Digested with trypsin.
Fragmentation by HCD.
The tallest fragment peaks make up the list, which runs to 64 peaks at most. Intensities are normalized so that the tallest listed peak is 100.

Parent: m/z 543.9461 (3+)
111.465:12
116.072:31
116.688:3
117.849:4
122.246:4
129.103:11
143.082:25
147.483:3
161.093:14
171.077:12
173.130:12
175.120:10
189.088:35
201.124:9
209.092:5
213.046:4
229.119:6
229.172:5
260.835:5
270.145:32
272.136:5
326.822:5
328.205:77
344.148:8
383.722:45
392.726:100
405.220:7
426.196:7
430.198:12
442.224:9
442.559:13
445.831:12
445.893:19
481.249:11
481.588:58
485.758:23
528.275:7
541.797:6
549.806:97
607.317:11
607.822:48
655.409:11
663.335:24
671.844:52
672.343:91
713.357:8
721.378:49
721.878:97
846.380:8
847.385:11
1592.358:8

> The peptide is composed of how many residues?
14 residues.

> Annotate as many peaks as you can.
392.73: y(6)^2, 549.81: y(9)^2, 328.21: y(5)^2, 671.84: y(11)^2, 721.38: y(12)^2, 383.72: y(6)-H2O^2, 189.09: b(2), 270.15: b(3)-H2O, 663.34: y(11)-NH3^2, 485.76: y(8)^2, 161.09: a(2), 171.08: b(2)-H2O, 430.20: int(DKAD), 173.13: int(TV-CO), 607.32: y(10)^2, 481.25: y(12)^3, 655.41: y(5), 175.12: y(1), 201.12: int(TV), 846.38: b(8), 344.15: int(VED), 229.12: int(VE), 272.14: y(2)-NH3

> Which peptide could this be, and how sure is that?
STVEDKADEPIRNR [0.99]